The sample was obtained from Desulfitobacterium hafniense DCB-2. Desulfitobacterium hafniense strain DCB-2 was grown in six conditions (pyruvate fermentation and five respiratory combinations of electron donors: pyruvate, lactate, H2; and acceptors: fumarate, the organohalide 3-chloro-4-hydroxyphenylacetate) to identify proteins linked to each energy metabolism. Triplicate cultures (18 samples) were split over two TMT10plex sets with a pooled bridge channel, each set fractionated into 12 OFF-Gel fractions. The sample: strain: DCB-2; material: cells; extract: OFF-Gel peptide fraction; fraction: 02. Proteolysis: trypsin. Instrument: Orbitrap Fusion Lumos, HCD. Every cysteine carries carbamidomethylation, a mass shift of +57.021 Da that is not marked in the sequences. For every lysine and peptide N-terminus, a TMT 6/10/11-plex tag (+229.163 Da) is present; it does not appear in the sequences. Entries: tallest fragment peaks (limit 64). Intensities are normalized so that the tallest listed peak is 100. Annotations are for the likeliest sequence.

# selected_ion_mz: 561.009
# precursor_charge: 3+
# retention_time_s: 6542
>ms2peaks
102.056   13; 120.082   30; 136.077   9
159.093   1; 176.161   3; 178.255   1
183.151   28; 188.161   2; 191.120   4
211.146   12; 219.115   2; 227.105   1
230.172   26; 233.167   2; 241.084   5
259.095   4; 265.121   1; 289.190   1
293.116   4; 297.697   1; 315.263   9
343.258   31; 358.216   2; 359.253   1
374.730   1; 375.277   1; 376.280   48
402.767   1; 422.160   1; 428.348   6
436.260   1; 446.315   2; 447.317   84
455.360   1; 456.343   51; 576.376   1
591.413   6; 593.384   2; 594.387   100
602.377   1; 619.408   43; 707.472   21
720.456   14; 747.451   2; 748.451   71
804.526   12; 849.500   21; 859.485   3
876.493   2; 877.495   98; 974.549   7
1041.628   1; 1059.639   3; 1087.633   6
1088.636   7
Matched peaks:
102.06	imm(E)
120.08	imm(F)
136.08	imm(Y)
183.15	internal-PL-CO
191.12	internal-FA-CO
211.15	internal-PL
219.12	internal-FA
227.11	internal-EP
230.17	whole tag
241.08	internal-EE-H2O
259.10	internal-EE
265.12	internal-YE-CO
293.12	internal-YE
297.70	y3++
315.26	a1+
343.26	b1+
358.22	internal-PLF
359.25	y1-NH3+
376.28	y1+
402.77	y5++
422.16	internal-YEE
428.35	a2+
447.32	y2+
456.34	b2+
576.38	y3-H2O+
591.41	a3+
594.39	y3+
619.41	b3+
707.47	y4+
720.46	a4+
748.45	b4+
804.53	y5+
849.50	a5+
859.49	b5-H2O+
877.50	b5+
974.55	b6+
1059.64	a7+
1087.63	b7+
1088.64	b7+ iso1
Peptide call: LIYEEPLFAK (0.99)
Chemical formula: C76[13C]8H131N13[15N]2O20 | Calculated monoisotopic mass: 1679.9904 Da | Intensity explained: 97% | Backbone bonds with an ion: 9 of 9 | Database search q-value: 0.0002 | Measured neutral mass: 1680.005 Da | Order taken from the database: none